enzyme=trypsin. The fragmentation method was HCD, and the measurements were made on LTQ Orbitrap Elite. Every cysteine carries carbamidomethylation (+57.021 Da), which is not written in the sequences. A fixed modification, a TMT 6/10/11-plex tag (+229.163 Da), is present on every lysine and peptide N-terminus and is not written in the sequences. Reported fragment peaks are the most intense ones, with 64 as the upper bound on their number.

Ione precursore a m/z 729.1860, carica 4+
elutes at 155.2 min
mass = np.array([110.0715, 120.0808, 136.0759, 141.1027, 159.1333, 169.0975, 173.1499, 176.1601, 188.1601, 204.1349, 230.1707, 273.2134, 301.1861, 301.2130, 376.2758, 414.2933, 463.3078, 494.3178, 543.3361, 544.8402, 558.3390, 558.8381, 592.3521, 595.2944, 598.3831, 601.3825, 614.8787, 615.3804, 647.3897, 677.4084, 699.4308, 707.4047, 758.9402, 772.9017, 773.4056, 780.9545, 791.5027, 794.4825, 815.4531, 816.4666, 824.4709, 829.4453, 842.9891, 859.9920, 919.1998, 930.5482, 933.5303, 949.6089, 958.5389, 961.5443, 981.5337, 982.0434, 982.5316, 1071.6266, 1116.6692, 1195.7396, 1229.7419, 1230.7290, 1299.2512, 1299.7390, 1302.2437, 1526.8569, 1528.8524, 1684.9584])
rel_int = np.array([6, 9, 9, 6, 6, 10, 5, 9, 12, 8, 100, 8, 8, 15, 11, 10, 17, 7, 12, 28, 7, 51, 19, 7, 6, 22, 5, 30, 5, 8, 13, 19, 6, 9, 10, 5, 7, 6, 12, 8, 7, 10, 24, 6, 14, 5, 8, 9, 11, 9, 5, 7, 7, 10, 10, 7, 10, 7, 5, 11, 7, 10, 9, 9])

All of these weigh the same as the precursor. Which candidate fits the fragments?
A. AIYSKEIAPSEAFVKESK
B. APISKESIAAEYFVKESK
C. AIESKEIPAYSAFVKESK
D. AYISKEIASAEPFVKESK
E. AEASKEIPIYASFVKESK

The answer is C, AIESKEIPAYSAFVKESK.

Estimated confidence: 99%
Explained peaks:
ion	m/z
whole tag	230.1707
b6 2+	558.8381
b7 2+	615.3804
y11 2+	842.9891
y3	592.3521
y2	463.3078
b1	301.2130
b9 2+	699.4308
b3	543.3361
y1	376.2758
b7	1229.7419
internal-PA	169.0975
b2	414.2933
b6	1116.6692
Y immonium	136.0759
F immonium	120.0808
y4	949.6089
y11	1684.9584
a1	273.2134
b13 2+	933.5303
y8 2+	677.4084
b11 2+	824.4709
b5 2+	494.3178
y6	1195.7396
b12 2+	859.9920
internal-PA-CO	141.1027
y9 2+	758.9402
y6 2+	598.3831
b10 2+	780.9545